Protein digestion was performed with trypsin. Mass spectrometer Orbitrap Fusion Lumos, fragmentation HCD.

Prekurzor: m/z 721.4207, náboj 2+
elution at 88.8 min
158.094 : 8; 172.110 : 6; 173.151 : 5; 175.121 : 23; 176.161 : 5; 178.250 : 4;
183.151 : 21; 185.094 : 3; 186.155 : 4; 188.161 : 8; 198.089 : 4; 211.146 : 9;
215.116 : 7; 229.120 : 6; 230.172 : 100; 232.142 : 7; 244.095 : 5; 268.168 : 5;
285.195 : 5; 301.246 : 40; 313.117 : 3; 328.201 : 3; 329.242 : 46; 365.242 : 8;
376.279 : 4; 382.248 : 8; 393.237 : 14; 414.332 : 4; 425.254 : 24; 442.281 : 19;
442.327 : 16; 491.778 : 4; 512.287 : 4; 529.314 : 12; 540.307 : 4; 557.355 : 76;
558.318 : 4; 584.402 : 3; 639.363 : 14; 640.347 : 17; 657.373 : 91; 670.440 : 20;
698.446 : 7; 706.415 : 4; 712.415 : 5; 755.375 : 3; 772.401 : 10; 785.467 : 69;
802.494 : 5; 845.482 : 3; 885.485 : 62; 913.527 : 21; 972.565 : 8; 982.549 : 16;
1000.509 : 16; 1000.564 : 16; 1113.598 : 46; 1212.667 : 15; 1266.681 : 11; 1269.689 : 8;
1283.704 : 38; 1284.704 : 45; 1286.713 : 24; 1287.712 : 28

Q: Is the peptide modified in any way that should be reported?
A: Yes, the peptide bears a TMT 6/10/11-plex tag on the N-terminus.

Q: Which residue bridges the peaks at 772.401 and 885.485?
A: Peak-to-peak difference 113.084; matches leucine or isoleucine (L/I), residue mass 113.084.

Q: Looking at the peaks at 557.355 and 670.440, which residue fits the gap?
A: Between the peaks lies a gap of 113.085, matching leucine or isoleucine (L/I), for which the residue mass is 113.084.

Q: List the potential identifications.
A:
#1 (tmt)-VIDIDQSPIGR [confident]

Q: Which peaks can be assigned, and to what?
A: 158.094 y1-NH3, 175.121 y1, 183.151 int. PI-CO, 185.094 int. SP, 211.146 int. PI, 215.116 y2-NH3, 229.120 int. ID, 230.172 cleaved tag, 232.142 y2, 244.095 int. DQ, 268.168 int. PIG, 301.246 a1, 328.201 y3-NH3, 329.242 b1, 414.332 a2, 425.254 y4-NH3, 442.281 y4, 442.327 b2, 512.287 y5-NH3, 529.314 y5, 557.355 b3, 639.363 y6-H2O, 640.347 y6-NH3, 657.373 y6, 670.440 b4, 712.415 precursor-H2O²⁺, 755.375 y7-NH3, 772.401 y7, 785.467 b5, 885.485 y8, 913.527 b6, 972.565 a7, 982.549 b7-H2O, 1000.509 y9, 1000.564 b7, 1113.598 y10

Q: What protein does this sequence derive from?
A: UvrABC system protein A (uvrA, B8FYX7), residues 684 to 694.

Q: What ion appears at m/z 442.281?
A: m/z 442.281 is assigned as y4, that is, the last 4 residues (PIGR), charge 1+.

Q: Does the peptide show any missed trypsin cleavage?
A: None present.